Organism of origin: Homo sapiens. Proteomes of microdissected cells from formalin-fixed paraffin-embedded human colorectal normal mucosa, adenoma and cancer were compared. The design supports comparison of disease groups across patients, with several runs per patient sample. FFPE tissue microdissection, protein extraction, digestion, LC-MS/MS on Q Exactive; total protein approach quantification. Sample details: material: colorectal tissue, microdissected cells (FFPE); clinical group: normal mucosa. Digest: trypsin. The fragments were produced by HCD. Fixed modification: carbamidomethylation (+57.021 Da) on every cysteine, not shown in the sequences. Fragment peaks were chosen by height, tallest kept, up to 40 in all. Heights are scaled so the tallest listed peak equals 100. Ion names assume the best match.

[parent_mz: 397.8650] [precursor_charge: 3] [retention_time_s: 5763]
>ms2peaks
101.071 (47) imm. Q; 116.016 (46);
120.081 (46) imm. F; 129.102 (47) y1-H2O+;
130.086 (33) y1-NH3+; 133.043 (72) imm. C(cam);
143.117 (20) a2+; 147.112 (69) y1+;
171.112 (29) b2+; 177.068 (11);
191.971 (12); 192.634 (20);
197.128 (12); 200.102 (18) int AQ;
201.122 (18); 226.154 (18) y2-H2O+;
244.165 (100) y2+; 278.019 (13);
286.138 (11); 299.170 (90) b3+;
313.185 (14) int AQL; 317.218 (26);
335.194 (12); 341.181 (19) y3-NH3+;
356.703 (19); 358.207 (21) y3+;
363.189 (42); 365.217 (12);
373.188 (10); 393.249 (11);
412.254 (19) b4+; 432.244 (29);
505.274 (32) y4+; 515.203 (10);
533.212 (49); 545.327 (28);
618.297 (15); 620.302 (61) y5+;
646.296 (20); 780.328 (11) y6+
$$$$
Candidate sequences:
1. VAQLCDFNPK | 0.99
Calculated monoisotopic mass: 1190.5754 Da
Precursor error: -1.9 ppm
Matched intensity: 64%
Backbone bonds with an ion: 8 of 9
From protein: Clathrin light chain B (CLTB, P09497)
Position in protein: 195-204
Stretches of unproven order: V1-A2